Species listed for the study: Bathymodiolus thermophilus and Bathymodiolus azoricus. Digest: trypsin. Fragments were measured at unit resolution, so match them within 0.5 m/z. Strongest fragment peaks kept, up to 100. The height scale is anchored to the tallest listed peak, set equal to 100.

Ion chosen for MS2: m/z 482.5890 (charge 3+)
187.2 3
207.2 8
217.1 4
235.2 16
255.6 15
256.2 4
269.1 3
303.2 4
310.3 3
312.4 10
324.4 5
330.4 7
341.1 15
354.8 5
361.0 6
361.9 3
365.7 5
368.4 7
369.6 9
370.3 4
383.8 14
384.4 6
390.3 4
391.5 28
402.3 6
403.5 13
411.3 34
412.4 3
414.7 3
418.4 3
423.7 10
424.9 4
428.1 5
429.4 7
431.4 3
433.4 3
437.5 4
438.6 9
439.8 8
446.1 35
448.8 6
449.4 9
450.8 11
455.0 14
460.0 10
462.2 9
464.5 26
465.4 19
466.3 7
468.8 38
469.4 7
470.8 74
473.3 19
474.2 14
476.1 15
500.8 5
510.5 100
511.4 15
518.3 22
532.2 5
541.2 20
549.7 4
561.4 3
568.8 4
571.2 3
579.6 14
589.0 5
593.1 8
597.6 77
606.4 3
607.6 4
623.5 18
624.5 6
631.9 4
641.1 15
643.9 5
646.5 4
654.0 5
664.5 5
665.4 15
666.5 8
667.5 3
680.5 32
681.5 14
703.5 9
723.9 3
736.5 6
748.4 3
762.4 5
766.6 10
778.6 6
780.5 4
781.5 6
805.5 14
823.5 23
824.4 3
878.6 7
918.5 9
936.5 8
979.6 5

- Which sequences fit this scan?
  {"FSITTDTGIVTYK": "very strong"}

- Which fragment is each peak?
  310.3: y(2) | 411.3: y(3) | 510.5: y(4) | 623.5: y(5) | 312.4: y(5)^2 | 680.5: y(6) | 341.1: y(6)^2 | 781.5: y(7) | 391.5: y(7)^2 | 448.8: y(8)^2 | 235.2: b(2) | 665.4: b(6) | 766.6: b(7) | 383.8: b(7)^2 | 823.5: b(8) | 936.5: b(9) | 468.8: b(9)^2 | 518.3: b(10)^2 | 597.6: y(11)-18^2 | 748.4: b(7)-18 | 403.5: b(8)-18^2 | 918.5: b(9)-18 | 460.0: b(9)-18^2 | 207.2: a(2) | 511.4: y(4)+i | 624.5: y(5)+i | 666.5: b(6)+i | 681.5: y(6)+i | 824.4: b(8)+i

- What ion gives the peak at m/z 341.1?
  The peak at m/z 341.1 belongs to y(6)^2, i.e. the last 6 residues (GIVTYK), charge 2+.

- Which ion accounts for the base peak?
  The peak at m/z 510.5 is y(4): the last 4 residues (VTYK), charge 1+.